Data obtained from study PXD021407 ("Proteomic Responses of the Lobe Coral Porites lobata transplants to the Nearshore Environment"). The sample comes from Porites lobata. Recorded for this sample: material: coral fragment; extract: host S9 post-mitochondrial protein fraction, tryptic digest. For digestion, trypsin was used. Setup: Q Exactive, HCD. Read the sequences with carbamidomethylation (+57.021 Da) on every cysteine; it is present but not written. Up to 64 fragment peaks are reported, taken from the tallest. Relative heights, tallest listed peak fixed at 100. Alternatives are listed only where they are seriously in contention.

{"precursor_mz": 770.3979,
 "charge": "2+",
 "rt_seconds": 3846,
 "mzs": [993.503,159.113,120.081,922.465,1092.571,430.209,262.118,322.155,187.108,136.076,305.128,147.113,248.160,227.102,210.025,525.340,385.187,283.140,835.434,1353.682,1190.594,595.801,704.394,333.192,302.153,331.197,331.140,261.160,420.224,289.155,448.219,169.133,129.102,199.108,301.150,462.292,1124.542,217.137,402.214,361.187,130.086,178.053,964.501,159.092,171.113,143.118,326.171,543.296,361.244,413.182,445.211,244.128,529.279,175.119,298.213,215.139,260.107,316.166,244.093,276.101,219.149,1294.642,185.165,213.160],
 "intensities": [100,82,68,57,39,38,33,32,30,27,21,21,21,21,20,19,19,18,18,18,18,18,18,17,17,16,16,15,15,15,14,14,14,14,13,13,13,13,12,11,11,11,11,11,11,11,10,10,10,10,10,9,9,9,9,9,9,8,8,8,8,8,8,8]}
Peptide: SVGGFVASMNQTLTK
Probability correct: 99%
PTMs: none | Chemical formula: C66H110N18O22S | Mass error: +3.2 ppm | Source protein: Piwi-like protein 1 (PLOB_00002431, A0ABN8Q6Q0) | Position in protein: 653-667 | Organism: Porites lobata | Stretches of unproven order: S1-V2, N10-Q11
Peak annotations:
y1: 147.11
y2: 248.16
y3: 361.24
y4: 462.29
y6: 704.39
y7: 835.43
y8: 922.47
y9: 993.50
y10: 1092.57
y13: 1353.68
b2: 187.11
b3: 244.13
b4: 301.15
b5: 448.22
y1-H2O: 129.10
y1-NH3: 130.09
b4-H2O: 283.14
b5-H2O: 430.21
b6-H2O: 529.28
a2: 159.11
a5: 420.22
int. VA-CO: 143.12
int. VA: 171.11
int. TL: 215.14
int. GGF: 262.12
int. VGGF: 361.19
imm. F: 120.08